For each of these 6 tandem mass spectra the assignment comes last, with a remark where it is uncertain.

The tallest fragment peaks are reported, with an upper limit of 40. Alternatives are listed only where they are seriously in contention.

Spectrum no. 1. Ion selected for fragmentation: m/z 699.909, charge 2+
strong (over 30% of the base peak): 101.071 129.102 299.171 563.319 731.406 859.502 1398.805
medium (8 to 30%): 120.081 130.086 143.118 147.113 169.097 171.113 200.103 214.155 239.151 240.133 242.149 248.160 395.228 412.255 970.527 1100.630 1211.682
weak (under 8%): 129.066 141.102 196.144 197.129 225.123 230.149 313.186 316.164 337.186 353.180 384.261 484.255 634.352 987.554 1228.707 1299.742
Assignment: no confident match

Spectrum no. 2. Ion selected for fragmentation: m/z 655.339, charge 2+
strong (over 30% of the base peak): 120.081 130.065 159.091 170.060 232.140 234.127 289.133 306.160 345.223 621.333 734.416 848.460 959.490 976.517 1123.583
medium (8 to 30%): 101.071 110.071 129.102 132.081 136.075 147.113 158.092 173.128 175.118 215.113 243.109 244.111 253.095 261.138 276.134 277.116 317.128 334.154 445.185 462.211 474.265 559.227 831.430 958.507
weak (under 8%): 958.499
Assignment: no confident match

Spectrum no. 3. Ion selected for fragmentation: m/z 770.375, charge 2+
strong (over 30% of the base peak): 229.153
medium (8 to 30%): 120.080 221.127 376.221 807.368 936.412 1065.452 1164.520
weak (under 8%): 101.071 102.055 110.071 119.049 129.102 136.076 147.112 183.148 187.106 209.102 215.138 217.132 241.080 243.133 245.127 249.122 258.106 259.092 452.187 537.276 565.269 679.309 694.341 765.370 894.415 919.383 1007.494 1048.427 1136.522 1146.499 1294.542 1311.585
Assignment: HAENLNQEEVFPL
Conf.: very strong, 99%
Calculated mass: 1538.7365 Da
Assignments:
- y2, 229.153
- imm F, 120.080
- b9, 1065.452
- b10, 1164.520
- y3, 376.221
- b8, 936.412
- b7, 807.368
- b6, 679.309
- b5, 565.269
- b11, 1311.585
- b4, 452.187
- int FP-28, 217.132
- int FP, 245.127
- int EE, 259.092
- imm E, 102.055
- b2, 209.102
- b9-17, 1048.427
- b8-17, 919.383
- imm H, 110.071
- int EE-18, 241.080
- a10, 1136.522
- imm Q, 101.071
- a5, 537.276
- int QE, 258.106

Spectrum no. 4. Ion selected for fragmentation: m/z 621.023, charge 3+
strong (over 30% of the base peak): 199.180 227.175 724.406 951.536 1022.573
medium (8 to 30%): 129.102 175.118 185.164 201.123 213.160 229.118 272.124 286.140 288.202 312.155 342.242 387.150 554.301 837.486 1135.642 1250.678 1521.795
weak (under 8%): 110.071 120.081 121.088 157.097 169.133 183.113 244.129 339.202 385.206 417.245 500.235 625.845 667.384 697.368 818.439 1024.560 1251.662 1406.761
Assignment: none found

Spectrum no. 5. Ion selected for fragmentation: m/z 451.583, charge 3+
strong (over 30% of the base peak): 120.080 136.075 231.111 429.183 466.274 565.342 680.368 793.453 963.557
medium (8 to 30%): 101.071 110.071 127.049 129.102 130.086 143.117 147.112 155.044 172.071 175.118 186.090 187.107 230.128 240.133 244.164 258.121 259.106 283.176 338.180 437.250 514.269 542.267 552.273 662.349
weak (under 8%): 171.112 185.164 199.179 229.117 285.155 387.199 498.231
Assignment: not identified

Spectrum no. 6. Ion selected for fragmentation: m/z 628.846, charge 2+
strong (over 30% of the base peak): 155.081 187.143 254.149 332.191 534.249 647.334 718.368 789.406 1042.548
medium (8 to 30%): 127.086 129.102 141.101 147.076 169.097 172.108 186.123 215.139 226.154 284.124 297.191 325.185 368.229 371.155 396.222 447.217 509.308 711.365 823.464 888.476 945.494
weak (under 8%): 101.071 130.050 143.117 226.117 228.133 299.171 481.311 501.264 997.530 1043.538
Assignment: TLPGVAALSDK[Carbamidomethyl]Q
Conf.: moderate, 75%
Assignments:
- int PG, 155.081
- a2, 187.143
- int PGV, 254.149
- y10, 1042.548
- y7, 789.406
- y4, 534.249
- y5, 647.334
- y2, 332.191
- y6, 718.368
- int PGVA, 325.185
- int PGVAA, 396.222
- y1, 147.076
- y9, 945.494
- b2, 215.139
- y3, 447.217
- y8, 888.476
- int PG-28, 127.086
- int PGVAAL, 509.308
- int GVAA, 299.171
- imm Q, 101.071
- y1-17, 130.050
- int GVA, 228.133
- int LSDK[Carbamidomethyl], 501.264

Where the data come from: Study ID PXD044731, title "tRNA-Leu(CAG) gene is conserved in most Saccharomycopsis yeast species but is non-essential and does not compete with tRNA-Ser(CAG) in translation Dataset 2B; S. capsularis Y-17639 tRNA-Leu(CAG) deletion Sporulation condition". The material is from Saccharomycopsis capsularis. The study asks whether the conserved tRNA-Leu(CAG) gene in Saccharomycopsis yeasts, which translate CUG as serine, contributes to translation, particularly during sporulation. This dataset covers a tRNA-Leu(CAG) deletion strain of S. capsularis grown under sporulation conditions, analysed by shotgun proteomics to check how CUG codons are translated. Proteins were subjected to digestion with trypsin. The peptides were measured on Q Exactive. Multiply charged fragments may be listed at their singly charged m/z, since the data were charge-deconvoluted.